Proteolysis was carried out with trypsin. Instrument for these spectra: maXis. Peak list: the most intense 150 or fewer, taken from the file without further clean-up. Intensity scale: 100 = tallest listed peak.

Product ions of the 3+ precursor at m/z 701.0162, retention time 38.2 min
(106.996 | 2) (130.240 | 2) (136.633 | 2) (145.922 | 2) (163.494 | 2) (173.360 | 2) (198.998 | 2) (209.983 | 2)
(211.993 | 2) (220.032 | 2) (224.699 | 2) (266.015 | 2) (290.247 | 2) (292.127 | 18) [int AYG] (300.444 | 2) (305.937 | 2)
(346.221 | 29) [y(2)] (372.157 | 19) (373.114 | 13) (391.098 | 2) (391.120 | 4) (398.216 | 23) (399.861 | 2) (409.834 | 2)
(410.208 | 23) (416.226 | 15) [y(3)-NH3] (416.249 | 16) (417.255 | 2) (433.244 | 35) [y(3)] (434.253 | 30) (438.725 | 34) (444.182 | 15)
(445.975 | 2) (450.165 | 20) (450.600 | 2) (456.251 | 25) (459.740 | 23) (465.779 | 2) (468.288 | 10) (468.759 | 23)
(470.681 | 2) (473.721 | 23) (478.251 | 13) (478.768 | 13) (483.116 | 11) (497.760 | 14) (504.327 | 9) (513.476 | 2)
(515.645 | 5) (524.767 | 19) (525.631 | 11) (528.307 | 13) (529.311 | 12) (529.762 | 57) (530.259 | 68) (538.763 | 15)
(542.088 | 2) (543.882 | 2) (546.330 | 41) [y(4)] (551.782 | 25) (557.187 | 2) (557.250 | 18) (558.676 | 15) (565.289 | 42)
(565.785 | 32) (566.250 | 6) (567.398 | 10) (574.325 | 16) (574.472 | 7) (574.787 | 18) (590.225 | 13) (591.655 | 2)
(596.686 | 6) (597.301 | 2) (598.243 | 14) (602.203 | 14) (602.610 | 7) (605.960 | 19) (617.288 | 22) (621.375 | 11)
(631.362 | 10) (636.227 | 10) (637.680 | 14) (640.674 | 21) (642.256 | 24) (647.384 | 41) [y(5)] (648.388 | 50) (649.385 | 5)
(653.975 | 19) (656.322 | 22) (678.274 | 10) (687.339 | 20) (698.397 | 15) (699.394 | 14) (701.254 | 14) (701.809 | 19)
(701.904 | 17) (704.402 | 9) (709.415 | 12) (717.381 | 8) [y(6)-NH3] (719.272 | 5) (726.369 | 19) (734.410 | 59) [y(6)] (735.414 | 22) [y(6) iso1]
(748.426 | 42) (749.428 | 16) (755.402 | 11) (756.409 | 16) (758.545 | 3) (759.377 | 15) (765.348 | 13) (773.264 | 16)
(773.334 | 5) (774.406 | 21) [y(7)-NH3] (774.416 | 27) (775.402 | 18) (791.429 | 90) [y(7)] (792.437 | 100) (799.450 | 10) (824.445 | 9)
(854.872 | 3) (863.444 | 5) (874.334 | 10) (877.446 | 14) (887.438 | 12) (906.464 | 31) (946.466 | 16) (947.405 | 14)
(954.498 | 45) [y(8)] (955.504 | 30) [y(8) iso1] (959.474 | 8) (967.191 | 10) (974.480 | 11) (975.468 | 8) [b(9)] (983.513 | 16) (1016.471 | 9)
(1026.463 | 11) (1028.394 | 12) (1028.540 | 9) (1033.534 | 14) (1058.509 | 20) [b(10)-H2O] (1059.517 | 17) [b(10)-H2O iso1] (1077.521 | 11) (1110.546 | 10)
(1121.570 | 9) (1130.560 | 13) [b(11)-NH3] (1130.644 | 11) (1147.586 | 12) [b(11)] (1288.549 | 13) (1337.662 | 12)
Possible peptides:
1) LLLQM(+15.99)DSSATAYGSTISK(+43.01)R: 40%
2) something else: 60%